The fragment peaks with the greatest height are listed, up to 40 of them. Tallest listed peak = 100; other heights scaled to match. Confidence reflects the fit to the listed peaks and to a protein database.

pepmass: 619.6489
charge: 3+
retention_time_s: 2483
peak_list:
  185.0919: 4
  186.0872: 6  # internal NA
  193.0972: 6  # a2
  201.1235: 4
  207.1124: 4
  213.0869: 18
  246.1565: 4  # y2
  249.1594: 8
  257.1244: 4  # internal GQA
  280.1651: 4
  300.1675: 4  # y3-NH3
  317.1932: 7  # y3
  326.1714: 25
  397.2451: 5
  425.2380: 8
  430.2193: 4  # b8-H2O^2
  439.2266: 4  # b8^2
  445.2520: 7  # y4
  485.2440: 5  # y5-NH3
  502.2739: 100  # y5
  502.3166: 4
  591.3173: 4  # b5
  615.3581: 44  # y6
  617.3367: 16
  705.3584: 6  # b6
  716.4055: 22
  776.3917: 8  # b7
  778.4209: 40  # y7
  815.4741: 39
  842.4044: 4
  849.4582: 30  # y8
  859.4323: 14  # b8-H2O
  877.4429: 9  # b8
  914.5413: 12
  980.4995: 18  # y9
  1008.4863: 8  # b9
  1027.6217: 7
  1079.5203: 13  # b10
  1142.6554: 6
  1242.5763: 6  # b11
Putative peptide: GYKLENATMAYLGQAAR - firm, 99%
Mods: none | Formula: C81H129N23O25S | Theoretical neutral mass: 1855.9251 Da | Error: -0.1 ppm | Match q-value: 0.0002 | Precursor neutral mass: 1855.925 Da

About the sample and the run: Material from Chlorobaculum tepidum TLS was analysed. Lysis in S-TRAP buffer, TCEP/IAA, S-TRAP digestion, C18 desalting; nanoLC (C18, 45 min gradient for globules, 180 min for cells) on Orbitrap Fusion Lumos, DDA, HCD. The sample: material: extracellular sulfur globules; time: 20 hours post incubation. Protein cleavage by trypsin. Method used for fragmentation: HCD.